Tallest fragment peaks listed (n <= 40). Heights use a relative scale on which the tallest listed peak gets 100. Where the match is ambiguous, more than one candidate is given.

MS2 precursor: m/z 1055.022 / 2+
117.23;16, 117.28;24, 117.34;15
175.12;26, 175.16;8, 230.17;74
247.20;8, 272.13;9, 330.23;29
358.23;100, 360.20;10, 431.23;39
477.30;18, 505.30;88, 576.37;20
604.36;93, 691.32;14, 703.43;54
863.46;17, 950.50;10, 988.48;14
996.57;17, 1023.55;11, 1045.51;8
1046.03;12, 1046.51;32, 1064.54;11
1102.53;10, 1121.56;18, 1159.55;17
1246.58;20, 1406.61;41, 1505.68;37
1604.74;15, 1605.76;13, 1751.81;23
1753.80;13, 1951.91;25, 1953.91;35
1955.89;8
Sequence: (tmt)-QFVVC(cam)SGGGPSIMEAANR
ID confidence: secure
PTMs: a TMT 6/10/11-plex tag on the N-terminus and carbamidomethylation on C5
Monoisotopic mass: 2108.0346 Da
Intensity explained: 82%
Bonds covered: 13 of 17
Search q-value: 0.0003
Measured neutral mass: 2108.029 Da
Order not fixed by the main ion series: P10-I12, M13-E14, A16-N17
Labelled peaks:
358.23: b1+
604.36: b3+
505.30: b2+
230.17: cleaved tag
703.43: b4+
1406.61: y14+
431.23: y4+
1505.68: y15+
1046.51: precursor-NH3++
330.23: a1+
175.12: y1+
1751.81: y17+
1246.58: y13+
576.37: a3+
1121.56: b9+
477.30: a2+
863.46: b5+
1159.55: y12+
1604.74: y16+
988.48: y9+
691.32: y6+
1046.03: precursor-H2O++
1064.54: b8+
1102.53: y11+
360.20: y3+
950.50: b6+
272.13: y2-NH3+
1045.51: y10+

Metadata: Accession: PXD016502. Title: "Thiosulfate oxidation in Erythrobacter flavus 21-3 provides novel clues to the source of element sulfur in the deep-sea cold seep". Sample: Qipengyuania flava. The sample: strain: 21-3; genome: CP032228; material: cells; genotype: wild type; medium: 2216E marine broth in artificial seawater. Proteolysis: trypsin. Note that the data were acquired on Q Exactive Plus with HCD fragmentation.